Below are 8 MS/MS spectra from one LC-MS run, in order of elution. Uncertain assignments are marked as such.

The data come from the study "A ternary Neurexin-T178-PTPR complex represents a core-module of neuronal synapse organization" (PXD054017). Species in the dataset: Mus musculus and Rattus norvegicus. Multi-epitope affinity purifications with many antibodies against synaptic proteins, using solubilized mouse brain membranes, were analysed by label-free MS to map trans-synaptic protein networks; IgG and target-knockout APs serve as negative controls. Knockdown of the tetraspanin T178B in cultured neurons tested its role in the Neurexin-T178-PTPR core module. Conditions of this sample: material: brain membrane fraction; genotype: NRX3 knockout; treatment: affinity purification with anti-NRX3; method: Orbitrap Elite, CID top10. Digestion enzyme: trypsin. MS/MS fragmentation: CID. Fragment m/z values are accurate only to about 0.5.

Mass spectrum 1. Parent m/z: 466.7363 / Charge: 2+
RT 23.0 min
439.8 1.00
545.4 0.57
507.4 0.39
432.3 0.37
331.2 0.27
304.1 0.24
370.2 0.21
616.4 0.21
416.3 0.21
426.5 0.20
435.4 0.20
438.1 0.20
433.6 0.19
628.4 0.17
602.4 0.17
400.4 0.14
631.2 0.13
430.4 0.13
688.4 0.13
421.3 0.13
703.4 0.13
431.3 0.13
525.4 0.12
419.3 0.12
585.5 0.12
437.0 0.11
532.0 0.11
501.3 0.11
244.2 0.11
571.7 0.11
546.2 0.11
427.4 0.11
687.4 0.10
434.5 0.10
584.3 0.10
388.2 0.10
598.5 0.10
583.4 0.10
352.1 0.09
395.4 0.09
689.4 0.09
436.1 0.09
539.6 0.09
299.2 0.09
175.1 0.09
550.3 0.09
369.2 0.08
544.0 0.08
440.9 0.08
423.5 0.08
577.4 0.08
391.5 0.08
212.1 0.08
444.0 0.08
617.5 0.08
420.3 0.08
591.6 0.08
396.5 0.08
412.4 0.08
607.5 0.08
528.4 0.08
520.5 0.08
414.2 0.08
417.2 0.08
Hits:
1. (fo)-NSSAITSPK [0.75]
2. NS(fo)SAITSPK [0.15]
These differ only in where the modification sits.
Peak labels, taking the likeliest candidate:
y2: 244.2
y3: 331.2
y4: 432.3
y5: 545.4
y6: 616.4
y7: 703.4
b4: 388.2
b5: 501.3
y4-H2O: 414.2
y5-NH3: 528.4
b2-H2O: 212.1
b3-H2O: 299.2
b4-H2O: 370.2
b6-H2O: 584.3
y5 isotope: 546.2
y6 isotope: 617.5

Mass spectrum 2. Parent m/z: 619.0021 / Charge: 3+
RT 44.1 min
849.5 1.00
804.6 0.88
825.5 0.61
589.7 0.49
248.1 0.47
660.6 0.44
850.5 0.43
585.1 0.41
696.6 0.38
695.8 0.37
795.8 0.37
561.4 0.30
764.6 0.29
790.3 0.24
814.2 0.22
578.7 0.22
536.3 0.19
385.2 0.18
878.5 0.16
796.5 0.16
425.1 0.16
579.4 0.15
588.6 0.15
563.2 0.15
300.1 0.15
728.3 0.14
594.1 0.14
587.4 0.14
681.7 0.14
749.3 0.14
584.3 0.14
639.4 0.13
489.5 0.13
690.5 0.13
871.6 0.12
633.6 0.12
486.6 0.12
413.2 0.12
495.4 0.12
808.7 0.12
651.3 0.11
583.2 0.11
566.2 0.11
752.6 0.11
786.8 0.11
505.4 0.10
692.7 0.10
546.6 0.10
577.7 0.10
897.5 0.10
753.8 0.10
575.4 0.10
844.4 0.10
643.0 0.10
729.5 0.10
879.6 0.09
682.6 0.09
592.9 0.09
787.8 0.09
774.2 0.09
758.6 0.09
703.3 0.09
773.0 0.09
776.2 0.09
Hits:
1. GE(-h2o)APKADLNKPLYIDTK [0.85]
Modified residues: dehydration on E2
Cleavages seen: 11 of 16
Order taken from the database: G1-A3, P4-K5, I14-D15, T16-K17
Peak labels:
y2: 248.1
y5: 639.4
y6: 752.6
y7: 849.5
y8++: 489.5
y9++: 546.6
y11++: 660.6
y12++: 695.8
y14++: 808.7
b6: 536.3
b7: 651.3
b9: 878.5
b13++: 690.5
b15++: 804.6
y7 isotope: 850.5
b9 isotope: 879.6

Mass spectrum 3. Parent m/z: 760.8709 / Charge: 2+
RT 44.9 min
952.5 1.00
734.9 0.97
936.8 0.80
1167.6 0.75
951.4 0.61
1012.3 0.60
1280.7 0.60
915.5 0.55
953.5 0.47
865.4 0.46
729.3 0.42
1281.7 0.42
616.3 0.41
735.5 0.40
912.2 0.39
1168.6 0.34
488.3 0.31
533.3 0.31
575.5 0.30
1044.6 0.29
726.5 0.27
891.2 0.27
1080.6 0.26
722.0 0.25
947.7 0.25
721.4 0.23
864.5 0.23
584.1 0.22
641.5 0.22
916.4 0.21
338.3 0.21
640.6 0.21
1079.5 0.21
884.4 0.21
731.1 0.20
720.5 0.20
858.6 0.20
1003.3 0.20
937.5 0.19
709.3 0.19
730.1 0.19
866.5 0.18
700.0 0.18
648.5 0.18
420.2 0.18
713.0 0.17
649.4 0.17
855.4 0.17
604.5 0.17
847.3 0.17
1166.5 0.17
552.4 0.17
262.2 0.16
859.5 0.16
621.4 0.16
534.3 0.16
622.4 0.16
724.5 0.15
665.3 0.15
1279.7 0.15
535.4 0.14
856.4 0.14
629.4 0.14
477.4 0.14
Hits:
1. QILSQSTDS(fo)LNMR [0.25]
2. QILSQST(fo)DSLNMR [0.10]
These differ only in where the modification sits.
Peak labels, taking the likeliest candidate:
y3: 420.2
y4: 533.3
y5: 648.5
y7: 864.5
y8: 951.4
y9: 1079.5
y10: 1166.5
y10++: 584.1
y11: 1279.7
y7-NH3: 847.3
b3-NH3: 338.3
b5-H2O: 552.4
b8-H2O: 855.4

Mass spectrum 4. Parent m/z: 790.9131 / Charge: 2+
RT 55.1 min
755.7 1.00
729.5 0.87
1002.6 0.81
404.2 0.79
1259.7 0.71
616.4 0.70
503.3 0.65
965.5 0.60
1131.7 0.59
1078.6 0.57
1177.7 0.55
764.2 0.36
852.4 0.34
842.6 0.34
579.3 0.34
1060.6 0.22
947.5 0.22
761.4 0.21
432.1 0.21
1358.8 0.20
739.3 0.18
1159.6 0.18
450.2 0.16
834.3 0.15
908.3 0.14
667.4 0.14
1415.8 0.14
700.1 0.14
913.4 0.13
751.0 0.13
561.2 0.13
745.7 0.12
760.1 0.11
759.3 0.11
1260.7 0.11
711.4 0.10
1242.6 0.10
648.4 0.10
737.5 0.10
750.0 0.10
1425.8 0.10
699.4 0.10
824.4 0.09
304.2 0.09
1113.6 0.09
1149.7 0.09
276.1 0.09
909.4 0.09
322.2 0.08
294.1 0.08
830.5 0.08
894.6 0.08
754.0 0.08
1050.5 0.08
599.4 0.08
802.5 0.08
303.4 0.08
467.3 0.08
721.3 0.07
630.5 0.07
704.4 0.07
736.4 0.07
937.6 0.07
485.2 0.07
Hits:
1. (fo)-HGVQEC(cam)ILLVTQR [0.90]
Modified residues: formylation on the N-terminus and carbamidomethylation on C6
Cleavages seen: 11 of 12
Order taken from the database: Q12-R13
Peak labels:
y2: 303.4
y3: 404.2
y4: 503.3
y5: 616.4
y6: 729.5
y7: 842.6
y8: 1002.6
y9: 1131.7
y10: 1259.7
y10++: 630.5
y11: 1358.8
y12: 1415.8
b3: 322.2
b4: 450.2
b5: 579.3
b6: 739.3
b7: 852.4
b8: 965.5
b9: 1078.6
b10: 1177.7
y4-H2O: 485.2
y5-NH3: 599.4
y9-H2O: 1113.6
y10-NH3: 1242.6
y12-H2O++: 699.4
b3-H2O: 304.2
b4-H2O: 432.1
b5-H2O: 561.2
b6-H2O: 721.3
b7-H2O: 834.3
b8-H2O: 947.5
b9-H2O: 1060.6
b10-H2O: 1159.6
a3: 294.1
a8: 937.6
a9: 1050.5
y6-H2O or a6: 711.4
y10 isotope: 1260.7

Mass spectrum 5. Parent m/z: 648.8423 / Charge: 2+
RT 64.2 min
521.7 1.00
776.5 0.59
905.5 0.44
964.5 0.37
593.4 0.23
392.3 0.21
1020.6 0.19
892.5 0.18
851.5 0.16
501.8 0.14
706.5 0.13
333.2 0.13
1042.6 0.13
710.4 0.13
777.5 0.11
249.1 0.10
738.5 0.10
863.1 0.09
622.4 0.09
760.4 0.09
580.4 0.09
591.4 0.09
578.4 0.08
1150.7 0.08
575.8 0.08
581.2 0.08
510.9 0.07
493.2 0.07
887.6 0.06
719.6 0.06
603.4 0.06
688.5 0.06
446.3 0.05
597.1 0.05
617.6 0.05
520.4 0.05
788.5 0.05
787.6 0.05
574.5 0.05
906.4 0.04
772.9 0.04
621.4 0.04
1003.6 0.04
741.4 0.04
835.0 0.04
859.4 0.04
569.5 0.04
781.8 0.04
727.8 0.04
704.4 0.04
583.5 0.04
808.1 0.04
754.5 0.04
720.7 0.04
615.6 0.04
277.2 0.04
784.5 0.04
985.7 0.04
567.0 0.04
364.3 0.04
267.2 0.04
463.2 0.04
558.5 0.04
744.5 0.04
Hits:
1. (fo)-LIHEGC(cam)LLWK [0.90]
Modified residues: formylation on the N-terminus and carbamidomethylation on C6
Cleavages seen: 8 of 9
Source protein: Rho guanine nucleotide exchange factor 2 (Arhgef2, Q60875)
Position in protein: 474-483
Order taken from the database: L1-I2
Peak labels:
y2: 333.2
y3: 446.3
y6: 776.5
y7: 905.5
y8: 1042.6
y8++: 521.7
b3: 392.3
b5: 578.4
b6: 738.5
b7: 851.5
b8: 964.5
b9: 1150.7
y7-H2O: 887.6
a3: 364.3
a6: 710.4
y6 isotope: 777.5
y7 isotope: 906.4

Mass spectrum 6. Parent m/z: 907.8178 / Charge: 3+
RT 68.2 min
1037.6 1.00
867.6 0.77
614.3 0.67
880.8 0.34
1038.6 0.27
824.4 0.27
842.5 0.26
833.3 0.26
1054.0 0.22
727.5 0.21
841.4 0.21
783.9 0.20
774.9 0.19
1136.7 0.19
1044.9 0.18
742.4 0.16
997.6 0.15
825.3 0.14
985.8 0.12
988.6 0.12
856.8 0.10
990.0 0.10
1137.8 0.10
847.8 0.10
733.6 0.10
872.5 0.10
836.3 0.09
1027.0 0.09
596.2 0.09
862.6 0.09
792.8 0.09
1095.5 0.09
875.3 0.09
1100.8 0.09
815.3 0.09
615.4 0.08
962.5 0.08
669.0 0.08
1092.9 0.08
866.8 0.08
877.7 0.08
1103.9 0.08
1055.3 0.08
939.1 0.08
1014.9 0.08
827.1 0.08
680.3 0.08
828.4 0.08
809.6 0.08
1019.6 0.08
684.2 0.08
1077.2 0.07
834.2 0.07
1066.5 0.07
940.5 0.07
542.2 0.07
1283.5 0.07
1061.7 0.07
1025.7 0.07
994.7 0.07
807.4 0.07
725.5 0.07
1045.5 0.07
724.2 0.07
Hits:
1. VPSSLQTKPSDLETTVFYIPGVDVK via the M+1 peak [0.90]
Modified residues: none
Cleavages seen: 8 of 24
Order taken from the database: V1-Q6, T7-K8, P9-S10, D11-T14, F17-Y18, P20-K25
Peak labels:
y6: 614.3
y7: 727.5
y9: 1037.6
y10: 1136.7
y17++: 940.5
y19++: 1055.3
b8: 841.4
b10: 1025.7
b14++: 742.4
b15++: 792.8
b16++: 842.5
b19++: 1054.0
y8-H2O: 872.5
y9-H2O: 1019.6
y13-H2O++: 725.5
b8-NH3: 824.4
b14-H2O++: 733.6
b18-H2O++: 988.6
b18++ or a10: 997.6
y6 isotope: 615.4
b8-NH3 isotope: 825.3
y9 isotope: 1038.6
y10 isotope: 1137.8

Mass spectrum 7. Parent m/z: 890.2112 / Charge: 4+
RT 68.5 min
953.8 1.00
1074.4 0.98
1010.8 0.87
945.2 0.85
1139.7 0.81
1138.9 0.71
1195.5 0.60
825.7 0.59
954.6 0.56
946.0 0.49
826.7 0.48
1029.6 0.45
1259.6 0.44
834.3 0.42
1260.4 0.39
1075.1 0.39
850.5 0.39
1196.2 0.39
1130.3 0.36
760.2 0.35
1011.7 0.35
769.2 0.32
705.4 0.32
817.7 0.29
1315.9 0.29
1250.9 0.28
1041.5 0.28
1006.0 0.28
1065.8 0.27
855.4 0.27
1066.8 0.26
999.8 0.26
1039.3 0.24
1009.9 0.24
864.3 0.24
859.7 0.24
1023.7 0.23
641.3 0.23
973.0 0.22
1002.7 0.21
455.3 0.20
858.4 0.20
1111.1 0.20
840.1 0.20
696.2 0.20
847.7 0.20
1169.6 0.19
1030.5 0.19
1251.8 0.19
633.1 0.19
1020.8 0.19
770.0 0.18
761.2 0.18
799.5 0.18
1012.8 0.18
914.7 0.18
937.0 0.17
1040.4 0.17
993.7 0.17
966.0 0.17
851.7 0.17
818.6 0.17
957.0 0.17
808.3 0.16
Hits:
1. QETLAQQQLQLEQIQQLQQQ(deam)LHQQLEEQK [0.30]
2. QETLAQQQLQLEQIQQLQQ(deam)QLHQQLEEQK [0.20]
3. QETLAQQQLQLEQIQQLQQQLHQ(deam)QLEEQK [0.10]
4. QETLAQQQLQLEQIQQLQQQLHQQ(deam)LEEQK [0.10]
These differ only in where the modification sits.
Peak labels, taking the likeliest candidate:
y8: 1039.3
y11++: 705.4
y15++: 953.8
y16++: 1010.8
y17++: 1074.4
y19++: 1195.5
y20++: 1259.6
y24+++: 1006.0
y25+++: 1029.6
b7: 799.5
b14-H2O++: 817.7
y10++ or b11++: 641.3
b19-H2O++ or y18-H2O++: 1130.3
y18++ or b19++: 1138.9
y8 isotope: 1040.4

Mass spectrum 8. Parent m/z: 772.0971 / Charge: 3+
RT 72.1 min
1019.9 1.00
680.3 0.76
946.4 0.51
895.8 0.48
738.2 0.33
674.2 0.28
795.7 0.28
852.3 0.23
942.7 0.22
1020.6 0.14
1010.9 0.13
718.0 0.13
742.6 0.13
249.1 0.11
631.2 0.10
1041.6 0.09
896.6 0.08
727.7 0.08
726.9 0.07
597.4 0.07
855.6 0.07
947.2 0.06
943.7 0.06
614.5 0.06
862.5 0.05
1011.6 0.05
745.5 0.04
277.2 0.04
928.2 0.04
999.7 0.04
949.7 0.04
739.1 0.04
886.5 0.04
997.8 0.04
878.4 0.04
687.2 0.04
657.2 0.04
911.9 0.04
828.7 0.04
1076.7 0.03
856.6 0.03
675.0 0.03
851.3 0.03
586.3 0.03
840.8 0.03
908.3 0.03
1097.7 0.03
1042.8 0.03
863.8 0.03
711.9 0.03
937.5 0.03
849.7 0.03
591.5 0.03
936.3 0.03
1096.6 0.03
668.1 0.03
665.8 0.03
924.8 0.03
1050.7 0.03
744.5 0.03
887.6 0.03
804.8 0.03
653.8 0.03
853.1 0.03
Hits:
1. YIFTSLDKPSVVSLQNLIVR with a sodium ion in place of a proton (+21.982 Da); the site is not settled [0.90]
Peak labels:
y6: 742.6
y7: 855.6
y8: 942.7
y9: 1041.6
y14++: 795.7
y15++: 852.3
y16++: 895.8
y17++: 946.4
y17+++: 631.2
y18++: 1019.9
y18+++: 680.3
b2: 277.2
b7: 862.5
y18-H2O++: 1010.9
y18-H2O+++: 674.2
a2: 249.1
y13-H2O++ or y19+++: 718.0
y7 isotope: 856.6
y8 isotope: 943.7
y9 isotope: 1042.8